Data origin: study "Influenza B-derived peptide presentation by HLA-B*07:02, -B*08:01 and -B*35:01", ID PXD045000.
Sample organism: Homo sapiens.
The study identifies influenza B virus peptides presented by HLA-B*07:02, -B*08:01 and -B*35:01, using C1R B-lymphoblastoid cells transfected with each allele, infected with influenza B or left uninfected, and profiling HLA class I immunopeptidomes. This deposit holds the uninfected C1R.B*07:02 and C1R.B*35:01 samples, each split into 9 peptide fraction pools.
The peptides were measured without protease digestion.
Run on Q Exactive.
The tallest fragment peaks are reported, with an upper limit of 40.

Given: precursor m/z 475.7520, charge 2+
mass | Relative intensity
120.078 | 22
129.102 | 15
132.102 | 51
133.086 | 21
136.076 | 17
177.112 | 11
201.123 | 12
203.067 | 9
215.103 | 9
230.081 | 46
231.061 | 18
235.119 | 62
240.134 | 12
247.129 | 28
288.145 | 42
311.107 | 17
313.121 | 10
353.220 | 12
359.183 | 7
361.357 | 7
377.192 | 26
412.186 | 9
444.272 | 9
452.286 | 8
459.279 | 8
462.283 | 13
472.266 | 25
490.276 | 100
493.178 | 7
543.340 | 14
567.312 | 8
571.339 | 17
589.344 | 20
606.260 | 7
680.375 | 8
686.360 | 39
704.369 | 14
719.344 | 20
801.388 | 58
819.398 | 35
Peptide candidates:
1) HPAAIVDDL (99%)
Modifications: none
Mass error: +2.7 ppm
Bonds covered: 6 of 8
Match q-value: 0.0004
Organism: Homo sapiens
Observed mass: 949.489 Da
Order not shown by the fragments: H1-P2
Peak identities: b5+ (490.276); b2+ (235.119); b8-H2O+ (801.388); y1+ (132.102); b3-H2O+ (288.145); b7-H2O+ (686.360); b8+ (819.398); y2+ (247.129); b4+ (377.192); b5-H2O+ (472.266); b6+ (589.344); internal DD (231.061); b6-H2O+ (571.339); b7+ (704.369); a5+ (462.283); internal PAAI (353.220); internal PAA (240.134); internal DD-CO (203.067); internal VD (215.103); internal PAAIV (452.286); internal PAAIVD (567.312); b4-H2O+ (359.183)